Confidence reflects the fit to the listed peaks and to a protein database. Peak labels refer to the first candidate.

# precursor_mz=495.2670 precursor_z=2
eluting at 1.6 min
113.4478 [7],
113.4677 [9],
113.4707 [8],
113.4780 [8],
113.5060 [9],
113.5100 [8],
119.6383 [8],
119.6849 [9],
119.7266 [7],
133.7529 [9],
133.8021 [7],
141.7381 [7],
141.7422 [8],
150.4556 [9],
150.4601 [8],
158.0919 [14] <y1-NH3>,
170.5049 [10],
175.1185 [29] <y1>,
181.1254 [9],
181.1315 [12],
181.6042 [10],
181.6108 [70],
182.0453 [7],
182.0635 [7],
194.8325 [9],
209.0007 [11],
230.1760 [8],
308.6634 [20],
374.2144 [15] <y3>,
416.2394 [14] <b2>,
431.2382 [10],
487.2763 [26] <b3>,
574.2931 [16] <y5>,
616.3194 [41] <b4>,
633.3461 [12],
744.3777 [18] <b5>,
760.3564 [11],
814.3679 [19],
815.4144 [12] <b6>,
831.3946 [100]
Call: (+229.16)-GEAEQAR (prob. 85%)
Modified residues: a TMT 6/10/11-plex tag on the N-terminus
Formula: C37[13C]4H69N12[15N]O15
Calculated mass: 988.5141 Da
Matched intensity: 29%
Bond coverage: 5 of 6
Taxon: Escherichia coli
Measured neutral mass: 988.519 Da
Residues whose order the peaks leave open: G1-E2

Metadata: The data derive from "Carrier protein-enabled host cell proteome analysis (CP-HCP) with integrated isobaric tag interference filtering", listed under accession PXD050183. The specimen is from Escherichia coli. Conditions of this sample: strain: DH5-alpha; material: cell lysate digest; medium: LB broth. Digestion: trypsin. Instrument: Orbitrap Fusion, HCD.